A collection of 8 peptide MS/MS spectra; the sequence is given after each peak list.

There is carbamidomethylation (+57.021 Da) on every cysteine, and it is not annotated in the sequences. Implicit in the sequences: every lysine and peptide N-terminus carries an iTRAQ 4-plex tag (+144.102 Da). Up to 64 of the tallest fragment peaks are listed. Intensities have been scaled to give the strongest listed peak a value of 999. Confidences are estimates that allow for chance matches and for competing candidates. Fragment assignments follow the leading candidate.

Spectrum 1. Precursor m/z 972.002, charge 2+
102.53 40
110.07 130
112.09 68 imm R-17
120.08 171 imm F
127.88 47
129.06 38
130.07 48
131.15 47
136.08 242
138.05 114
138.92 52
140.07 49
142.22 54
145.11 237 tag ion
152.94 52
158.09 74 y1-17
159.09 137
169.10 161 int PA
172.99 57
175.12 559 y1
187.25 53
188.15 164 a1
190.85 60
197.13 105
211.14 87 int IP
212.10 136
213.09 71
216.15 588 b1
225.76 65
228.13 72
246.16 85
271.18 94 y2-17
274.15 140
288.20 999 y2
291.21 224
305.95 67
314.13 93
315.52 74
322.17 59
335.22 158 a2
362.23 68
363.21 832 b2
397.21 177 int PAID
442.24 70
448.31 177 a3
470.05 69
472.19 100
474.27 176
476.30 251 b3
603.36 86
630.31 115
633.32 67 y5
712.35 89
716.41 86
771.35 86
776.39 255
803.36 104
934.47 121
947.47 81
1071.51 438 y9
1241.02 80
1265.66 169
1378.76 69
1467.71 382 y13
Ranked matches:
1. AFIPAIDSFGFETDLR (90%)
PTMs: only the fixed ones; Intensity explained: 57%; Bond coverage: 7 of 15

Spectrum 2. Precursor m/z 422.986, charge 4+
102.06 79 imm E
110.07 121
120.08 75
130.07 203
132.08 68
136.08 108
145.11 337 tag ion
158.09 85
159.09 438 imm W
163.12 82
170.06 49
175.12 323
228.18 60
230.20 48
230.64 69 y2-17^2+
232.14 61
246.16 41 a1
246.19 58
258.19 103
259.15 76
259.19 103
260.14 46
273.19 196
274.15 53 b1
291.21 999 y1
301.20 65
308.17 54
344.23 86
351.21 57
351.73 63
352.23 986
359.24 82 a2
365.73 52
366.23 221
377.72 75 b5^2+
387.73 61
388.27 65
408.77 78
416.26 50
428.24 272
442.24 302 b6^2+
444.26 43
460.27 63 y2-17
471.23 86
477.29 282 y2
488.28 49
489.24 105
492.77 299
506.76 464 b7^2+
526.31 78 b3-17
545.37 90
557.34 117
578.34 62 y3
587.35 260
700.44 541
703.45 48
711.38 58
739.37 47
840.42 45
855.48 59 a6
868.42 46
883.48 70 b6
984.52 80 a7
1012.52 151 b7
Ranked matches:
1. ELRPNEEVTWK (99%)
PTMs: only the fixed ones; Intensity explained: 39%; Bond coverage: 7 of 10

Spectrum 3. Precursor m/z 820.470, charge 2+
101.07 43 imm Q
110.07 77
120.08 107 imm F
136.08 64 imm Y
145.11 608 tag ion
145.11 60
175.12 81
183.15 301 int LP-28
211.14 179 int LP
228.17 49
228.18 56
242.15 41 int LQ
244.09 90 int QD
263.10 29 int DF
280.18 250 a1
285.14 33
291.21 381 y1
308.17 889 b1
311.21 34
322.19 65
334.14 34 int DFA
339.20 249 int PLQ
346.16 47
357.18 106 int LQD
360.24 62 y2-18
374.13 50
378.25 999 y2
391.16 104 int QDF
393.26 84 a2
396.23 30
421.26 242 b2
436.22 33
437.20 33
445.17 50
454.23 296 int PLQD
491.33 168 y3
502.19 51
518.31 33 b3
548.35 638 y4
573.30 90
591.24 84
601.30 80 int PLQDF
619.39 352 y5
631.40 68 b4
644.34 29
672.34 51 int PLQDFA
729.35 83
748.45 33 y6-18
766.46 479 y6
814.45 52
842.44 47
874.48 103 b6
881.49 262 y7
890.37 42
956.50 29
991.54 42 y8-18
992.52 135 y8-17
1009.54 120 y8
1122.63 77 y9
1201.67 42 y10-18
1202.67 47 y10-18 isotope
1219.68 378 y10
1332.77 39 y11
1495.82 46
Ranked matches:
1. YLPLQDFAGISK (99%)
PTMs: only the fixed ones; Intensity explained: 87%; Bond coverage: 11 of 11

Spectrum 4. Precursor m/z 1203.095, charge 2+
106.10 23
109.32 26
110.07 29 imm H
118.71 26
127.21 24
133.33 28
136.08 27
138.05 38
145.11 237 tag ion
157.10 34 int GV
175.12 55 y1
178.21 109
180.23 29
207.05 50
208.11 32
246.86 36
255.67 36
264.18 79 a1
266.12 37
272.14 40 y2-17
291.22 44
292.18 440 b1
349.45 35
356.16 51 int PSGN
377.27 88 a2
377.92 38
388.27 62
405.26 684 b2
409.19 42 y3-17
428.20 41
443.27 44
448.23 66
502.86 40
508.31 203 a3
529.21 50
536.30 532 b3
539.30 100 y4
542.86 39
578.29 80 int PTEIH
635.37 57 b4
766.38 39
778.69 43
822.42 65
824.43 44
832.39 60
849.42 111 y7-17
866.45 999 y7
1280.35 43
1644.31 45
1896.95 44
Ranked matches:
1. FIMVPSGNMGVFDPTEIHNR (90%)
PTMs: only the fixed ones; Intensity explained: 74%; Bond coverage: 7 of 19

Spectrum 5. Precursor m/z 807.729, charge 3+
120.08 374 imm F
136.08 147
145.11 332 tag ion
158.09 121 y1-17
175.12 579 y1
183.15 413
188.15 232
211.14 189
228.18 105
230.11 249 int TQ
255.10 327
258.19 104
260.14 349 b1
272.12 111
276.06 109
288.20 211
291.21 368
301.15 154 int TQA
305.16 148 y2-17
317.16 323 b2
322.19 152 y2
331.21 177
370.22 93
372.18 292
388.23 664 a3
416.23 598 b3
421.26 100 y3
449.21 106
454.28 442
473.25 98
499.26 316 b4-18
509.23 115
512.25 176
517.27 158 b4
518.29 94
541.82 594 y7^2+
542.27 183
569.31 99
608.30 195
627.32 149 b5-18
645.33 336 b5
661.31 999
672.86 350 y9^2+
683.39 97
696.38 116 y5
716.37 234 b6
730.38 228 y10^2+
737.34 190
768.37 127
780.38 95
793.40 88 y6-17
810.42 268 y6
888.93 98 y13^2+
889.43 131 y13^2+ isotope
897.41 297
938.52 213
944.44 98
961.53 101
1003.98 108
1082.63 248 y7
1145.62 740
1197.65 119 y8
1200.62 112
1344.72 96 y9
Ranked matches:
1. DGVTQAMDDFDKNQFVFR (99%)
PTMs: only the fixed ones; Intensity explained: 50%; Bond coverage: 15 of 17

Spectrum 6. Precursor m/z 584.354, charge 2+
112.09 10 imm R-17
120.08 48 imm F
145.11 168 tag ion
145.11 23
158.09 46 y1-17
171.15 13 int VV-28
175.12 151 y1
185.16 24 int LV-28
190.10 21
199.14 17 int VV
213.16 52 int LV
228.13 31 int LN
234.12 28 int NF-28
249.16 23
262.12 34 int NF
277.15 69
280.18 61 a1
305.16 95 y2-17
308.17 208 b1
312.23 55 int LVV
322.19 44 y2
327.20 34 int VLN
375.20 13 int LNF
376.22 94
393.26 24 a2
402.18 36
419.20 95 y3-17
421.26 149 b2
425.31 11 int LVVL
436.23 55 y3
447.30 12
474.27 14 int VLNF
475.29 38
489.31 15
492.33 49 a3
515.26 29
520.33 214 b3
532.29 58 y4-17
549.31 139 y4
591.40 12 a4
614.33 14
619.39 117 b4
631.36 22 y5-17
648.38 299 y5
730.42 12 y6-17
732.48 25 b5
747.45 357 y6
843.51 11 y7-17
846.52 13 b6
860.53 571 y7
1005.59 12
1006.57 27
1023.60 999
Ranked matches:
1. YLVVLNFR (99%)
PTMs: only the fixed ones; Intensity explained: 71%; Bond coverage: 7 of 7

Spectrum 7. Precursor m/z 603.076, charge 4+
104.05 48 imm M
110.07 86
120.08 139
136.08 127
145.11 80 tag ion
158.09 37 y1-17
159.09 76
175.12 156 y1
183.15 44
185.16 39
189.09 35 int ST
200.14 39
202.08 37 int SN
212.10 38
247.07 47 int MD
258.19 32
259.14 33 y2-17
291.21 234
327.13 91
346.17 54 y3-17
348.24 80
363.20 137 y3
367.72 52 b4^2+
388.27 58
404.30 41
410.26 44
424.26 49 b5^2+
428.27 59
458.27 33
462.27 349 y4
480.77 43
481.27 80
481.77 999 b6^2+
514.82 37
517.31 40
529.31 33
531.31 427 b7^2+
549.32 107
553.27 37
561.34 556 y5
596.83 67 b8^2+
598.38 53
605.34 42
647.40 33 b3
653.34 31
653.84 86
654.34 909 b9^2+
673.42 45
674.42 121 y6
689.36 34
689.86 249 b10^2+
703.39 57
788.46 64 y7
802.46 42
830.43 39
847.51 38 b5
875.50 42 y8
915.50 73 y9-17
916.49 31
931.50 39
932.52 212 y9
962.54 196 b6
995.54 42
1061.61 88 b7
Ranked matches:
1. KTESIDVMDAVGSNIVVSTR (99%)
PTMs: only the fixed ones; Intensity explained: 70%; Bond coverage: 16 of 19

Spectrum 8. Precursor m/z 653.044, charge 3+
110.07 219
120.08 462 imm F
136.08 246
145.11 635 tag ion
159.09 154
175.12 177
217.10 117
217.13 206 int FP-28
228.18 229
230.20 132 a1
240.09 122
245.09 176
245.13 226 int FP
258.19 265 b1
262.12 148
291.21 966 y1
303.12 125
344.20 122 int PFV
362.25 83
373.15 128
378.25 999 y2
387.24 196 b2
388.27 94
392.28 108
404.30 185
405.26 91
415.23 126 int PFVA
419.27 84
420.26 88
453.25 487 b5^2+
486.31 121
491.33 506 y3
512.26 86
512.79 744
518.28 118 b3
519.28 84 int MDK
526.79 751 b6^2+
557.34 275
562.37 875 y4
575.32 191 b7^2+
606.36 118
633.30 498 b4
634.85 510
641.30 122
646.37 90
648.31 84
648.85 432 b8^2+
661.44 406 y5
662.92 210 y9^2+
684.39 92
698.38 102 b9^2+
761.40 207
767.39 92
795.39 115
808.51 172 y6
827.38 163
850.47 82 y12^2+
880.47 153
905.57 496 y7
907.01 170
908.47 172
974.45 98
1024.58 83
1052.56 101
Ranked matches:
1. LEMDKFPFVALSK (99%)
PTMs: only the fixed ones; Intensity explained: 61%; Bond coverage: 12 of 12

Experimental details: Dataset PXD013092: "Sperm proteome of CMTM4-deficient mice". The analysed material came from Mus musculus. Digested with trypsin. Acquired on Q Exactive.